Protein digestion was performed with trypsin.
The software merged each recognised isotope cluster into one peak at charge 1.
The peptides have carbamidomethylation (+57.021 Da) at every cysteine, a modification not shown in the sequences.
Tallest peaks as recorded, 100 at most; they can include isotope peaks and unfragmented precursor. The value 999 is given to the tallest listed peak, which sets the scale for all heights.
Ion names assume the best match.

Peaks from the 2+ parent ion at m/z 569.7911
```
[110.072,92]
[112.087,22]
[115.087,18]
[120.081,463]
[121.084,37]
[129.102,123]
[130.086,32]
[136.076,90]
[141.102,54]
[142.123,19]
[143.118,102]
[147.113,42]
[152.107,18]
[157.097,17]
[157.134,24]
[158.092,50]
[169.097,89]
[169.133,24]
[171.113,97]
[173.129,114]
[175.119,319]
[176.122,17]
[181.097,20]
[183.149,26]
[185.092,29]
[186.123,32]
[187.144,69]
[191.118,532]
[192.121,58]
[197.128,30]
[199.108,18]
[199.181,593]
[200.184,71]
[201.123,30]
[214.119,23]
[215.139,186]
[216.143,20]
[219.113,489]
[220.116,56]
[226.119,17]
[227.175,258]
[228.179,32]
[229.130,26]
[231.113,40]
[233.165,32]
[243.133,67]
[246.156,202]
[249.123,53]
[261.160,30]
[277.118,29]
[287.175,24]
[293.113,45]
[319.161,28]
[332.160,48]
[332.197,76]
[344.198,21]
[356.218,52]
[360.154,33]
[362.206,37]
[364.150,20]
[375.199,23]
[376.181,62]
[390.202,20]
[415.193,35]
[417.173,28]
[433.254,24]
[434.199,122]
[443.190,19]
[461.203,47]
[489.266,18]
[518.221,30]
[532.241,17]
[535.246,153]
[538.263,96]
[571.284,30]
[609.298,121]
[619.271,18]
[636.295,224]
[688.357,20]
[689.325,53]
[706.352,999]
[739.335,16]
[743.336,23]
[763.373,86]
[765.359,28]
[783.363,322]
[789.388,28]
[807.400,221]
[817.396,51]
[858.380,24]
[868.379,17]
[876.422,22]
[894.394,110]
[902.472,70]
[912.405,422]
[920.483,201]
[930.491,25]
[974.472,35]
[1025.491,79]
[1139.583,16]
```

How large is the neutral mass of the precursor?
1137.568 Da, calculated as (m/z − 1.00728) × 2.

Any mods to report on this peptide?
None to report.

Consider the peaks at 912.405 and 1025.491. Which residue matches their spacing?
For a gap of 113.086, the match is leucine or isoleucine (L/I), with residue mass 113.084.

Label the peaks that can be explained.
175.12 [y1], 434.20 [y4], 535.25 [y5], 636.30 [y6], 783.36 [y7], 912.41 [y8], 1025.49 [y9], 227.18 [b2], 356.22 [b3], 158.09 [y1-NH3], 360.15 [y3-NH3], 417.17 [y4-NH3], 518.22 [y5-NH3], 619.27 [y6-NH3], 765.36 [y7-H2O], 894.39 [y8-H2O], 199.18 [a2], 390.20 [internal LEF], 112.09 [imm R-NH3], 120.08 [imm F], 121.08 [imm F isotope], 176.12 [y1 isotope], 200.18 [a2 isotope], 228.18 [b2 isotope]

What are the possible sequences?
LLEFTTGSDR (secure, 99%)

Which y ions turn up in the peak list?
y1, y4, y5, y6, y7, y8 and y9.

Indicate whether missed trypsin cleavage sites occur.
Missed sites: 0.

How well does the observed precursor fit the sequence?
Theoretical m/z = 569.7906, thus error = +0.9 ppm.

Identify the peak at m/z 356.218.
m/z 356.218 is due to b3, that is, the first 3 residues (LLE), charge 1+.